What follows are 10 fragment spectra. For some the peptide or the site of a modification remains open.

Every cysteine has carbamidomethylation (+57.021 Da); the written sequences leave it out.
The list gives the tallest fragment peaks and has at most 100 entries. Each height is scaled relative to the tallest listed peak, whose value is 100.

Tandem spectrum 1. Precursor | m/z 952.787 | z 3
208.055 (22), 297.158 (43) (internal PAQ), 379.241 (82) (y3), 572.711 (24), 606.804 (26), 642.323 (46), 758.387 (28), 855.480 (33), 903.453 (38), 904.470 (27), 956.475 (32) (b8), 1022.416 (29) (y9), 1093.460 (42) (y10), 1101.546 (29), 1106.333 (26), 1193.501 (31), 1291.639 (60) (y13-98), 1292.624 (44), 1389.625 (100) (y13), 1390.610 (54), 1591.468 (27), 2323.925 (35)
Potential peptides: {"ISEEQQQLQQALAPAQASSNSST[Phospho]PTR[Label:13C(6)]": "very low, 30%", "ISEEQQQLQQALAPAQASSNSS[Phospho]TPTR[Label:13C(6)]": "very low, 10%", "ISEEQQQLQQALAPAQASSNS[Phospho]STPTR[Label:13C(6)]": "very low, 10%", "ISEEQQQLQQALAPAQASS[Phospho]NSSTPTR[Label:13C(6)]": "very low, 5%"}
Same sequence; the site is what is uncertain.

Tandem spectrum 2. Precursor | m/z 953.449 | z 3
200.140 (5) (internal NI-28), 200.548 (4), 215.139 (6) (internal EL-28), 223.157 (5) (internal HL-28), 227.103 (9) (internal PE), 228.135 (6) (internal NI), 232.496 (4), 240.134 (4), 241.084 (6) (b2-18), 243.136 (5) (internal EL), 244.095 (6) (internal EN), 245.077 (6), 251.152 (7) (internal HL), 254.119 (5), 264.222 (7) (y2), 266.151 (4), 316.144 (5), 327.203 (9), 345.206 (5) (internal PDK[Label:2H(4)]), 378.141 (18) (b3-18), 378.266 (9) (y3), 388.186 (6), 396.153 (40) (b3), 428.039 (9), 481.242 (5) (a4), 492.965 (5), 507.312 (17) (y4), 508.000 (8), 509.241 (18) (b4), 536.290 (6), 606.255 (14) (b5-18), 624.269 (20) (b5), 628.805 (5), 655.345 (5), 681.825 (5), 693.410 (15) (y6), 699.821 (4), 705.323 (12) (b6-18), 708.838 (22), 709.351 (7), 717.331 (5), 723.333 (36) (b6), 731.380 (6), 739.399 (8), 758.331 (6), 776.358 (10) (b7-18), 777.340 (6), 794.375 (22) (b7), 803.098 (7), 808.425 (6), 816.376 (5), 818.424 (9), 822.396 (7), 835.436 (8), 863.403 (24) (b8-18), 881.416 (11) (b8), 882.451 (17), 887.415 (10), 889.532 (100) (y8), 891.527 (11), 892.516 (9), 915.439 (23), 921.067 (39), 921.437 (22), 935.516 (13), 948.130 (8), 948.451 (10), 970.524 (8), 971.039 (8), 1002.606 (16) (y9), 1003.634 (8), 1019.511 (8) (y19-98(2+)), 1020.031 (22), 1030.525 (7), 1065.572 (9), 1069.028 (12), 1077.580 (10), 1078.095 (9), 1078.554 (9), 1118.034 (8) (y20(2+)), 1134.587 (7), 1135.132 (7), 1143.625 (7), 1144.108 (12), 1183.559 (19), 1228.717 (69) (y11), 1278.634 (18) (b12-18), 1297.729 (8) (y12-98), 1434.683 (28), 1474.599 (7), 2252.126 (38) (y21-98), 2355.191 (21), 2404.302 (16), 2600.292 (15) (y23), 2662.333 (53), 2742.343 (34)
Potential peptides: {"EEHLDVASPDK[Label:2H(4)]AS[Phospho]S[Phospho]PELPVSVENIK[Label:2H(4)]": "moderate, 75%", "EEHLDVAS[Phospho]PDK[Label:2H(4)]ASS[Phospho]PELPVSVENIK[Label:2H(4)]": "very low, 20%"}
Same sequence; the site is what is uncertain.
Protein match: Lethal(3)malignant brain tumor-like protein 2 (L3MBTL2, Q969R5)

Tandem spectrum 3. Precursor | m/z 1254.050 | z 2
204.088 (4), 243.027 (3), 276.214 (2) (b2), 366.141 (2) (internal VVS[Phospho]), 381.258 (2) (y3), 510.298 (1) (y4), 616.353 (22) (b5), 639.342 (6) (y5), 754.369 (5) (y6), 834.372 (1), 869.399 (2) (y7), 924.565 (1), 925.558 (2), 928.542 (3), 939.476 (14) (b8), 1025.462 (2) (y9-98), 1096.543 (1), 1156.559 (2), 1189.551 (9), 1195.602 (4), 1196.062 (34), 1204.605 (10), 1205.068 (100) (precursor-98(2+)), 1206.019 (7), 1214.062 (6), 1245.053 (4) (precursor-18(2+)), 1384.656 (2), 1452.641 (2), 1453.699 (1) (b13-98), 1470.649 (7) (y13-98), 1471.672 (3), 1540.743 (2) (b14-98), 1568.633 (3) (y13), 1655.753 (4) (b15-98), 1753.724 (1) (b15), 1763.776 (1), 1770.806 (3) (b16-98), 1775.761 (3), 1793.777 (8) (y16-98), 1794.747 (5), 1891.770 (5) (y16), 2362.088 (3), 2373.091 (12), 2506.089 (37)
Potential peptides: {"R[Label:13C(6)]LPQDHADSCVVS[Phospho]SDDEELSR[Label:13C(6)]": "moderate, 70%", "R[Label:13C(6)]LPQDHADSCVVSS[Phospho]DDEELSR[Label:13C(6)]": "very low, 25%"}
Same sequence; the site is what is uncertain.
Protein match: E3 ubiquitin-protein ligase RNF4 (RNF4, P78317)

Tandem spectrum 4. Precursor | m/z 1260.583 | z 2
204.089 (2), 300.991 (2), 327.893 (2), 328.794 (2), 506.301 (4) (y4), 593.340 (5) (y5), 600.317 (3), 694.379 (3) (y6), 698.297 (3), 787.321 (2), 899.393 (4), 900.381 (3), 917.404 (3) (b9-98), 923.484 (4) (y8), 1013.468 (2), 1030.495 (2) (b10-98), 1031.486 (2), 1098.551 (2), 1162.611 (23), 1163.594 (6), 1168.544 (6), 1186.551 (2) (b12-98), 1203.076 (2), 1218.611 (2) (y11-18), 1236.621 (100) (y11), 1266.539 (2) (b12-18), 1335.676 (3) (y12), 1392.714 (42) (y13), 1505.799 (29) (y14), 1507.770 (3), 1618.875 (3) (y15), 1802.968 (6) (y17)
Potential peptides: {"SFNSDS[Phospho]PSIIGVPSETQTSPVER[Label:13C(6)]": "low, 40%", "S[Phospho]FNSDSPSIIGVPSETQTSPVER[Label:13C(6)]": "very low, 30%", "SFNS[Phospho]DSPSIIGVPSETQTSPVER[Label:13C(6)]": "very low, 20%"}
Same sequence; the site is what is uncertain.
Protein match: Uncharacterized protein KIAA1958 (KIAA1958, Q8N8K9)

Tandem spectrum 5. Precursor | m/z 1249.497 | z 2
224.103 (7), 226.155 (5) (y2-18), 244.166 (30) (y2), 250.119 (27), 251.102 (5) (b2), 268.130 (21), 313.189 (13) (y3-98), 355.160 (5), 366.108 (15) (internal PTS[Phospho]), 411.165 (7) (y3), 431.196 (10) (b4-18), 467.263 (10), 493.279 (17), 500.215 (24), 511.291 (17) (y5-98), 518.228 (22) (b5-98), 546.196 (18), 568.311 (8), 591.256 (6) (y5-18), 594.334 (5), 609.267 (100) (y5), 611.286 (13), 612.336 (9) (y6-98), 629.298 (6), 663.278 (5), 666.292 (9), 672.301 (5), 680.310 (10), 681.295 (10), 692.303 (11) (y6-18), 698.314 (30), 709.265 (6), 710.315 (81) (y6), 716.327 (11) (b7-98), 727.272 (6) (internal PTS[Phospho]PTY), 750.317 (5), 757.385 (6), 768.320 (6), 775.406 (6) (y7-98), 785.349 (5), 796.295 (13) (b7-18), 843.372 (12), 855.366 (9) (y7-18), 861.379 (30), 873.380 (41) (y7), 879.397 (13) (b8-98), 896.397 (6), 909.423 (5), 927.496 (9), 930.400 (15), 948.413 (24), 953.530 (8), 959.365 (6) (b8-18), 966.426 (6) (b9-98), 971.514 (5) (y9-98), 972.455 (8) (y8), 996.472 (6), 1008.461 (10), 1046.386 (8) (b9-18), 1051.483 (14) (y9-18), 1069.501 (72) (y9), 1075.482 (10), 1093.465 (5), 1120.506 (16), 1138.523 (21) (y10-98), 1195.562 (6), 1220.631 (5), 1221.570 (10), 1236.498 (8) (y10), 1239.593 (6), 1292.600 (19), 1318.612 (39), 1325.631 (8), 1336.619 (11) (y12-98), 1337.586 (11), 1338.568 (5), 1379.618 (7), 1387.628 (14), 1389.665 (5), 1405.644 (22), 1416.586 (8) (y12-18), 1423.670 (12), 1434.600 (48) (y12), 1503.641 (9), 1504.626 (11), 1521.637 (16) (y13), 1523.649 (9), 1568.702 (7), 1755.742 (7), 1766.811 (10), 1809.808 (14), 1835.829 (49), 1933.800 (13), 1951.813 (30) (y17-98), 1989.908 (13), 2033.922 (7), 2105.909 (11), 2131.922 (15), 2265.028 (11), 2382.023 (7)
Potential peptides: {"YSPTS[Phospho]PTYSPTS[Phospho]PVYTPTS[Phospho]PK": "moderate, 80%", "YSPT[Phospho]SPTYSPTS[Phospho]PVYTPTS[Phospho]PK": "very low, 10%"}
Same sequence; the site is what is uncertain.
Protein match: DNA-directed RNA polymerase II subunit RPB1 (POLR2A, P24928)

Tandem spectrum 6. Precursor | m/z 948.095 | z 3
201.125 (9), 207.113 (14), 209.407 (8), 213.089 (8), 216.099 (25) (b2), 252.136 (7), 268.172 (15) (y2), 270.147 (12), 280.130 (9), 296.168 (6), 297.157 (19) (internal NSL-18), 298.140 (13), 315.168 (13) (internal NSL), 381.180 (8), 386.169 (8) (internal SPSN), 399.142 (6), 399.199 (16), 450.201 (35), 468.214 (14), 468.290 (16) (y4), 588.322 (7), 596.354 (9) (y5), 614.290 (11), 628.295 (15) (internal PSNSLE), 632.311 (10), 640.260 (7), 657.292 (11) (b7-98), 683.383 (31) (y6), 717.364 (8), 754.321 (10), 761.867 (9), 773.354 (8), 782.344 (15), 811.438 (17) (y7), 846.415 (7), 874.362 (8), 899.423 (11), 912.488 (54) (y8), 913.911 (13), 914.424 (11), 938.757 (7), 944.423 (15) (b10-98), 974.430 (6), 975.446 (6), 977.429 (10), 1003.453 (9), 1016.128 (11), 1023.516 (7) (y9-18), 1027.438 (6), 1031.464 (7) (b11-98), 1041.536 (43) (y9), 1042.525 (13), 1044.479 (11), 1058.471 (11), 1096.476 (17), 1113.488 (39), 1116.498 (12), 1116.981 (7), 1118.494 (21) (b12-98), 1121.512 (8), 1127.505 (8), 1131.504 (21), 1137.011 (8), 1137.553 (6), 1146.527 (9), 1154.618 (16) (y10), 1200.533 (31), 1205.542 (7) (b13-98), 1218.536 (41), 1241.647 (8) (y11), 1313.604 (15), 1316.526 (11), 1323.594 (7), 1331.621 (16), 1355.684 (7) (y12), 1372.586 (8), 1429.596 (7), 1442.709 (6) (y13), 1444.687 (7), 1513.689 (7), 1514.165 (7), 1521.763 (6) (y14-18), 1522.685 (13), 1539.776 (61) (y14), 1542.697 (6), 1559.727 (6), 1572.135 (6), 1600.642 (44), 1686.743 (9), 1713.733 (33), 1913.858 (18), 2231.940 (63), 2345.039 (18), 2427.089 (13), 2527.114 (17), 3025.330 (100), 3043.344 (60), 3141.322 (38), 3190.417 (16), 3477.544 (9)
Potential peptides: {"SQS[Phospho]SEGVSSLSSSPSNSLETQSQSLSR[Label:13C(6)]": "low, 40%", "SQSS[Phospho]EGVSSLSSSPSNSLETQSQSLSR[Label:13C(6)]": "very low, 30%", "SQSSEGVS[Phospho]SLSSSPSNSLETQSQSLSR[Label:13C(6)]": "very low, 10%", "S[Phospho]QSSEGVSSLSSSPSNSLETQSQSLSR[Label:13C(6)]": "very low, 10%"}
Same sequence; the site is what is uncertain.
Protein match: Ubiquitin conjugation factor E4 B (UBE4B, O95155)

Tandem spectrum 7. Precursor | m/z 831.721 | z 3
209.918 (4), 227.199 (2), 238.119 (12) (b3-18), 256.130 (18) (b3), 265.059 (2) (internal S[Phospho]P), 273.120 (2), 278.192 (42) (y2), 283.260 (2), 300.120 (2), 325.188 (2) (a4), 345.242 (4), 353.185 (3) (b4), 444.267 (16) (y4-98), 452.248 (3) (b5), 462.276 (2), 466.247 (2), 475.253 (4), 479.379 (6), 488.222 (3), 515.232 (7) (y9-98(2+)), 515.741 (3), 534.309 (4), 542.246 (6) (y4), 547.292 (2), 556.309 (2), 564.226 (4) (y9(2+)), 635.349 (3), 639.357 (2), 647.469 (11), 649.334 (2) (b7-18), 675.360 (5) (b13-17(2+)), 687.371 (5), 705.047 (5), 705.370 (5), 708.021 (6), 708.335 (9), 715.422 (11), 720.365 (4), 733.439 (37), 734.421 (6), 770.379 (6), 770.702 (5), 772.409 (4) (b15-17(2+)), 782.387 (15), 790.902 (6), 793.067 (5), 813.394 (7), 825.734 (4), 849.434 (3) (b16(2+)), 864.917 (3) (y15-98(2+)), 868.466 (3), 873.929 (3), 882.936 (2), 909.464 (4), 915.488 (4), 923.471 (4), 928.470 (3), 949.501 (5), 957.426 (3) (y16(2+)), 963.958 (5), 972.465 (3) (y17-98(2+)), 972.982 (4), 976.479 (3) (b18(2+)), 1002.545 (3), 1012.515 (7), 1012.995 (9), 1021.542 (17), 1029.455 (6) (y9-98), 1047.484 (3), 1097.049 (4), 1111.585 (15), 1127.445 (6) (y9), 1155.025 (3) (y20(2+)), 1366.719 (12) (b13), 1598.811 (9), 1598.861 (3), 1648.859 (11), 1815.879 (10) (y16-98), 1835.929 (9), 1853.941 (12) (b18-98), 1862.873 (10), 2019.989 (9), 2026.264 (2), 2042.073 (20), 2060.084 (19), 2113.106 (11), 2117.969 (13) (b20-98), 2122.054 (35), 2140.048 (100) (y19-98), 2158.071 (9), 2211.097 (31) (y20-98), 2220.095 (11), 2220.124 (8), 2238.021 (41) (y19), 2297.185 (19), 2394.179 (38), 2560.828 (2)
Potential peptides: {"SPAPVQSPR[Label:13C(6)]PQSQPPHSS[Phospho]PS[Phospho]PR[Label:13C(6)]": "moderate, 70%", "SPAPVQSPR[Label:13C(6)]PQSQPPHS[Phospho]SPS[Phospho]PR[Label:13C(6)]": "very low, 20%"}
Same sequence; the site is what is uncertain.
Protein match: CREB-binding protein (CREBBP, Q92793)

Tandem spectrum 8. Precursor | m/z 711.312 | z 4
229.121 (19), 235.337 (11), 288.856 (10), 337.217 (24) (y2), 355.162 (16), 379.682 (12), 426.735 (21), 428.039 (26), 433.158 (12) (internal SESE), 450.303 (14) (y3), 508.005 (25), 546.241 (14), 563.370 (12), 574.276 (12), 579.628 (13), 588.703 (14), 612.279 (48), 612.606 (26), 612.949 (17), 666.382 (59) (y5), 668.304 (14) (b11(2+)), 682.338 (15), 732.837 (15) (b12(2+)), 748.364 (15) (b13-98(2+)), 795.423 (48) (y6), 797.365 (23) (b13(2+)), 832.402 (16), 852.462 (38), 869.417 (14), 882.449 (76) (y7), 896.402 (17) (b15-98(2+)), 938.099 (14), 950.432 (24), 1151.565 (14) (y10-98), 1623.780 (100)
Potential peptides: {"K[Label:2H(4)]SEDS[Phospho]LLR[Label:13C(6)]NSDEEES[Phospho]ASESELWK[Label:2H(4)]": "very low, 30%", "K[Label:2H(4)]S[Phospho]EDSLLR[Label:13C(6)]NSDEEES[Phospho]ASESELWK[Label:2H(4)]": "very low, 30%", "K[Label:2H(4)]SEDSLLR[Label:13C(6)]NS[Phospho]DEEES[Phospho]ASESELWK[Label:2H(4)]": "very low, 20%"}
Same sequence; the site is what is uncertain.
Protein match: Protein FRA10AC1 (FRA10AC1, Q70Z53)

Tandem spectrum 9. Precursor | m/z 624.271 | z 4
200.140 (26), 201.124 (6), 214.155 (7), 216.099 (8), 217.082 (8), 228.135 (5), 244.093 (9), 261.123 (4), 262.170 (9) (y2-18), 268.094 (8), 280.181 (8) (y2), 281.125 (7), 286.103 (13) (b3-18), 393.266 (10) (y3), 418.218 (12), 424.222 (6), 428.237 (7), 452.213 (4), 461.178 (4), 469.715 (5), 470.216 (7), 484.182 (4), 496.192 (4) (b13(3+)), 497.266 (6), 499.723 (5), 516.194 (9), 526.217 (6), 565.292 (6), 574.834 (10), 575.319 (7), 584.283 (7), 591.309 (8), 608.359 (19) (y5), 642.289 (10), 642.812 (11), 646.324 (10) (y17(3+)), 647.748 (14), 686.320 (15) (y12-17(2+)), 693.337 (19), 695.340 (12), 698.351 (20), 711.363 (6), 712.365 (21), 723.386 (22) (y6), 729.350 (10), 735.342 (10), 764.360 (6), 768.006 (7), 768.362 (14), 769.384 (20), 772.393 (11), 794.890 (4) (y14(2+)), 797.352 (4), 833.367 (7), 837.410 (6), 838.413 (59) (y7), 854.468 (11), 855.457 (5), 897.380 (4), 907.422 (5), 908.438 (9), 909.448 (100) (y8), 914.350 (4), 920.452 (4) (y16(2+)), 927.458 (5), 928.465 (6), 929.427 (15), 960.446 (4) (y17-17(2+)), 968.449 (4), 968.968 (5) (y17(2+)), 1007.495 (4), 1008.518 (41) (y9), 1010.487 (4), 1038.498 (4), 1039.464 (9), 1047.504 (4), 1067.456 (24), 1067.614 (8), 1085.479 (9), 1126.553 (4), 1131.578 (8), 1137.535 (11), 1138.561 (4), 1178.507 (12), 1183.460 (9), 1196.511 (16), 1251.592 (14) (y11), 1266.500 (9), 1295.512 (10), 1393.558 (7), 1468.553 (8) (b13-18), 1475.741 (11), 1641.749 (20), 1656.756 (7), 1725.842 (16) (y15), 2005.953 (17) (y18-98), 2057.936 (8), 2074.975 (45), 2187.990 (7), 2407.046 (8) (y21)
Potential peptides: {"SSESS[Phospho]PNHSLHNEVADDSQLEK[Label:2H(4)]": "low, 50%", "S[Phospho]SESSPNHSLHNEVADDSQLEK[Label:2H(4)]": "very low, 20%", "SS[Phospho]ESSPNHSLHNEVADDSQLEK[Label:2H(4)]": "very low, 20%", "SSES[Phospho]SPNHSLHNEVADDSQLEK[Label:2H(4)]": "very low, 10%"}
Same sequence; the site is what is uncertain.
Protein match: Kinase D-interacting substrate of 220 kDa (KIDINS220, Q9ULH0)

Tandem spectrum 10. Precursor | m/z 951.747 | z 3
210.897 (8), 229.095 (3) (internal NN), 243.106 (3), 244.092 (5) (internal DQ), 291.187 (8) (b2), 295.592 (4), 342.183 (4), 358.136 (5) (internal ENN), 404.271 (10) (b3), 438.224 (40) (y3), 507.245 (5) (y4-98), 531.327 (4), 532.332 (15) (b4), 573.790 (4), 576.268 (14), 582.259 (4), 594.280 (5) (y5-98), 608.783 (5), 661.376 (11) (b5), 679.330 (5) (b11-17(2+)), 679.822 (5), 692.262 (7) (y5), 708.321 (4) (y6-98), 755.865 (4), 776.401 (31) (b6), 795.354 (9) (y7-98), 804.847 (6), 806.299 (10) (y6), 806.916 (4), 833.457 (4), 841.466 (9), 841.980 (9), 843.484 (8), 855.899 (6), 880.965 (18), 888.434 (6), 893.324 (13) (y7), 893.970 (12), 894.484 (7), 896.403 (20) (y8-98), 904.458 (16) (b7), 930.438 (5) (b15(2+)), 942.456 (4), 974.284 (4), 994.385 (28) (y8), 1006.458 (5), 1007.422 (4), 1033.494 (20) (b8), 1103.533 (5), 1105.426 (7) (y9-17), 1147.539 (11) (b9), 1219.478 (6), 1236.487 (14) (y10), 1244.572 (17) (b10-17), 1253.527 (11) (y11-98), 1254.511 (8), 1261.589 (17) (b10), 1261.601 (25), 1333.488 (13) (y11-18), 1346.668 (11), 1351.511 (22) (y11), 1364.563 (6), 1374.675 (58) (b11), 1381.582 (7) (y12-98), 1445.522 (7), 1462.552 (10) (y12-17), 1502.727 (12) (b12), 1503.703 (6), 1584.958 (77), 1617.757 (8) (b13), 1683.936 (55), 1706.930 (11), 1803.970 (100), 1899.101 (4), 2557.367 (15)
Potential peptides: {"R[Label:13C(6)]QLQEDQENNLQDNQTSNSS[Phospho]PCR[Label:13C(6)]": "very high, 98%"}
PTMs: a heavy SILAC label on R1, phosphorylation on S20 and a heavy SILAC label on R23; Protein match: PHD finger protein 3 (PHF3, Q92576)

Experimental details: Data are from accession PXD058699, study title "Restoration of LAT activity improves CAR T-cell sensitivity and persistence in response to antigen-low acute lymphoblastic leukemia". Organism(s): Homo sapiens. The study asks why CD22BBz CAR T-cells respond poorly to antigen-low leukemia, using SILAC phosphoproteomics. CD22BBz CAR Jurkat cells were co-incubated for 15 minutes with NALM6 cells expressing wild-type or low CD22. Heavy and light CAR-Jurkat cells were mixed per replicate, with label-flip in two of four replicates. The digesting enzyme was trypsin. Spectra from Q Exactive HF-X. The peak lists were processed by MaxQuant, which moves fragments of known charge to their 1+ m/z.